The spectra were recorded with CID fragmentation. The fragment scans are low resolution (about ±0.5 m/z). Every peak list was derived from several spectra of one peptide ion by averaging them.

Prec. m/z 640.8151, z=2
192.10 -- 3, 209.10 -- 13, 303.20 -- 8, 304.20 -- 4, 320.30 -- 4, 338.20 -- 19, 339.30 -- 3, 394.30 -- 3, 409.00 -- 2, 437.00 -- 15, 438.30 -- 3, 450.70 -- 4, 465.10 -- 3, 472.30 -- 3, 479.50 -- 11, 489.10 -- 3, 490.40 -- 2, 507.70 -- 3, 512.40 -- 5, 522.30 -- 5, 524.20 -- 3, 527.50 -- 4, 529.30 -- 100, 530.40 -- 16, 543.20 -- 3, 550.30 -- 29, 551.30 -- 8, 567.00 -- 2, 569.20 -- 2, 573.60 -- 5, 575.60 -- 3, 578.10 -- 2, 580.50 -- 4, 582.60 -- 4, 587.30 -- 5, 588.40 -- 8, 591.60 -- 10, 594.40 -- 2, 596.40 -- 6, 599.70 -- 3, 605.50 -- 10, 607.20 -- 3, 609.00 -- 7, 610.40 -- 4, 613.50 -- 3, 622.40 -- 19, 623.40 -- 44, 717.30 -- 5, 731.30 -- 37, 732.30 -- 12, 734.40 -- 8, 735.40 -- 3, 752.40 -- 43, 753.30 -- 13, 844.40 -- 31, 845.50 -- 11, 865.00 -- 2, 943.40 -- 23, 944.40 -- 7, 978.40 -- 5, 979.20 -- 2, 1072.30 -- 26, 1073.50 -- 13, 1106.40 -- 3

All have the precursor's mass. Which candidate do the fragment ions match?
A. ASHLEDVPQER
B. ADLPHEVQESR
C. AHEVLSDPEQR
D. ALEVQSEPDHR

C fits best. Matched b and y ions stand at 8 for A, 2 for B, 15 for C and 3 for D.

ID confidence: very strong
Identified fragments: b2 209.10, y2 303.20, b3 338.20, y8(2+) 472.30, a5 522.30, y4 529.30, y4 13C 530.40, b5 550.30, b5 13C 551.30, y10(2+) 605.50, y6 731.30, y6 13C 732.30, b7-H2O 734.40, b7-H2O 13C 735.40, b7 752.40, b7 13C 753.30, y7 844.40, y7 13C 845.50, y8 943.40, y8 13C 944.40, b9 978.40, b10 1106.40